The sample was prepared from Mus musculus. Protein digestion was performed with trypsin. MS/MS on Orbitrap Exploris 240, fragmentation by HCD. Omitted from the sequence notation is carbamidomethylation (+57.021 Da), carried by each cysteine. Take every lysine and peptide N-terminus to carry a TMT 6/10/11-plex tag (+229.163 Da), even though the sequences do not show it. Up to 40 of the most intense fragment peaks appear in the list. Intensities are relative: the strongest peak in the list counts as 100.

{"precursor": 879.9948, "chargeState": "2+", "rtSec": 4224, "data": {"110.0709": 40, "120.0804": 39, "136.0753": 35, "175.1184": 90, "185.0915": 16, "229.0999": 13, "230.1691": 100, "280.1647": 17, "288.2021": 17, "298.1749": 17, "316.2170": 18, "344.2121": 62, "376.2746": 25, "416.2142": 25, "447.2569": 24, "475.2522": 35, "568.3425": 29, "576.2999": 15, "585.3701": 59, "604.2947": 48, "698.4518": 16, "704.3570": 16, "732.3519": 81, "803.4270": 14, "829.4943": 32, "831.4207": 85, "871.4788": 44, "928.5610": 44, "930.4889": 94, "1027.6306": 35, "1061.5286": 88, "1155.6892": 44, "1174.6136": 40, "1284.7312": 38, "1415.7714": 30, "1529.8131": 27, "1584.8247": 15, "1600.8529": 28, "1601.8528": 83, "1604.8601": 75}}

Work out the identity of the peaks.
230.1691: tag ion, 930.4889: b6, 175.1184: y1, 1061.5286: b7, 831.4207: b5, 732.3519: b4, 344.2121: b1, 585.3701: y5, 604.2947: b3, 1155.6892: y10, 928.5610: y8, 871.4788: prec-NH3^2, 1174.6136: b8, 1284.7312: y11, 475.2522: b2, 1027.6306: y9, 829.4943: y7, 1415.7714: y12, 568.3425: y5-NH3, 447.2569: a2, 316.2170: a1, 280.1647: internal IPS-H2O, 288.2021: y2, 298.1749: internal IPS, 185.0915: internal PS, 698.4518: y6, 704.3570: a4, 576.2999: a3, 803.4270: a5

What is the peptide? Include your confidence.
1. NMEQVVMIPSLLR [99%]

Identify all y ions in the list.
y1, y2, y5, y6, y7, y8, y9, y10, y11 and y12.

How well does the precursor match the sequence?
Calc. m/z 879.9940, error +0.9 ppm.